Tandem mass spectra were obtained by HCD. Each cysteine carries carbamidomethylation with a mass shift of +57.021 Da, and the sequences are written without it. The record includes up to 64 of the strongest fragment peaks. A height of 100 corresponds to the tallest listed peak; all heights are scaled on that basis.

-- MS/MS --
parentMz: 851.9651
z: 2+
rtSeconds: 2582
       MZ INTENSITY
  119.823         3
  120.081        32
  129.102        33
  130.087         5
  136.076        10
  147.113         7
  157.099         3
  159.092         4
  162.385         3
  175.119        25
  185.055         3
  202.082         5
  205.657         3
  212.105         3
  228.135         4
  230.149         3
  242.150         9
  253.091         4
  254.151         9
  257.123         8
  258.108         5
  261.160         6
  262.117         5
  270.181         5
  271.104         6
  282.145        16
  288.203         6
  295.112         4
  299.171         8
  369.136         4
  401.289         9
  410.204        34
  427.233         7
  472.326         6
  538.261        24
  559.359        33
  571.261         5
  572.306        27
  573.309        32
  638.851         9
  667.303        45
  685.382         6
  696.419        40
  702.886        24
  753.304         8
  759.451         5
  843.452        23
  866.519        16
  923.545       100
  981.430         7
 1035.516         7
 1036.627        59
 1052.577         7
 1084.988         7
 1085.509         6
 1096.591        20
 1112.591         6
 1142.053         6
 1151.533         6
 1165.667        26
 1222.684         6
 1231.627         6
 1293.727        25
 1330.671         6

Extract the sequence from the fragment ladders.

Precursor m/z 851.9651, charge 2+, neutral mass 1701.916 Da.

y-ion series, C-terminus onward, starting at 19.018 (water plus a proton):
y1 175.119: +156.101 = R
y2 288.203: +113.084 = L/I
y3 401.289: +113.086 = L/I
y4 472.326: +71.037 = A
y5 559.359: +87.033 = S
y6 696.419: +137.060 = H
y8 866.519: +170.100 = a gap (could be A + V, or G + L/I, in either order)
y9 923.545: +57.026 = G
y10 1036.627: +113.082 = L/I
y11 1165.667: +129.040 = E
y12 1293.727: +128.060 = Q
MH+ - last y ion: 409.20 = a gap of unknown composition

b ladder, starting at 1.007 for a proton, read from the N-terminus:
b 282.145: +281.138 = a gap of unknown composition
b 410.204: +128.059 = Q
b 538.261: +128.057 = Q
b 667.303: +129.042 = E

Result: (281.138 Da)QQELG(170.100 Da)HSALLR, incomplete where a mass is shown. Read L as L or I.

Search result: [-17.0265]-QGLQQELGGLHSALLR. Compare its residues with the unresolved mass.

The gap of 281.138 is [-17.0265]-QGL, calculated 281.138.
The gap of 170.100 is GL, calculated 170.106.
Whole peptide: calculated 1701.916 Da, measured 1701.916.

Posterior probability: 0.99
Peak identities: y1 = 175.12; int LGG = 228.14; int LQ = 242.15; a3 = 254.15; int QQ = 257.12; int QE = 258.11; b3 = 282.15; y2 = 288.20; int GLQ = 299.17; y3 = 401.29; b4 = 410.20; int GLQQ = 427.23; y4 = 472.33; b5 = 538.26; y5 = 559.36; y12-NH3++ = 638.85; b6 = 667.30; y6 = 696.42; y13-NH3++ = 702.89; precursor-NH3++ = 843.45; y8 = 866.52; y9 = 923.55; y10 = 1036.63; y11 = 1165.67; b12 = 1231.63; y12 = 1293.73